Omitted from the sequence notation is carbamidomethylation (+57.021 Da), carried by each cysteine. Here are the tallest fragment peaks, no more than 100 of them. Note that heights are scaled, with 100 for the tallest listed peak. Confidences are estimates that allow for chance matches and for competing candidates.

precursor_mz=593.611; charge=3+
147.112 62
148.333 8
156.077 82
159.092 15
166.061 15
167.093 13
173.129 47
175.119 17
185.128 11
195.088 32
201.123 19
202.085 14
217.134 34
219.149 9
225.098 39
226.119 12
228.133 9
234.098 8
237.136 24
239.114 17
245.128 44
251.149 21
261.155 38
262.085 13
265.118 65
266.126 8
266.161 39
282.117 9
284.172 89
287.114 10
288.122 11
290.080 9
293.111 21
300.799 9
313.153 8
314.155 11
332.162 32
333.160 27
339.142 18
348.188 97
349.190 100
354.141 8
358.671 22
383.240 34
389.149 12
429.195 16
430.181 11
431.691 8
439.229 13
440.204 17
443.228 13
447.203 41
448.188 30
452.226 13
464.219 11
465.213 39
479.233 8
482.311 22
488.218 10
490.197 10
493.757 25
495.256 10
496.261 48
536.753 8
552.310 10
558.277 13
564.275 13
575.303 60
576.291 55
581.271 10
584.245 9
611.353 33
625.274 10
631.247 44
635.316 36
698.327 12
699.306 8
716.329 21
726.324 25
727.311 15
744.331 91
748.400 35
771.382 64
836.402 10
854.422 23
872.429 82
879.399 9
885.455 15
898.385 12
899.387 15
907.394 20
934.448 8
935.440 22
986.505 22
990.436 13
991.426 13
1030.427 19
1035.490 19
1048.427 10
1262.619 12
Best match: YESHNLYTCEVVHK
Assignment confidence: 99%
Mods: only the fixed ones
Theoretical neutral mass: 1777.8094 Da
Explained intensity: 34%
Fragment ions:
147.112  y1
265.118  a2
266.161  y2-18
284.172  y2
293.111  b2
339.142  SHN internal
354.141  ESH internal
383.240  y3
389.149  CEV internal
452.226  SHNL internal
482.311  y4
488.218  CEVV internal
490.197  TCEV internal
611.353  y5
631.247  b5
726.324  b6-18
727.311  b6-17
744.331  b6
771.382  y6
854.422  y7-18
872.429  y7
879.399  a7
907.394  b7
990.436  b8-18
1035.490  y8
1262.619  y10

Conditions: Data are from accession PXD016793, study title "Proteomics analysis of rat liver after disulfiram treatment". The biological material was derived from Rattus norvegicus. Experimental condition: strain: Sprague-Dawley; material: liver; treatment: none (standard diet alone); dose: 0 mg/kg body weight; medium: standard diet; time: 12 weeks. Protein digestion was performed with trypsin. Instrument: Q Exactive, HCD.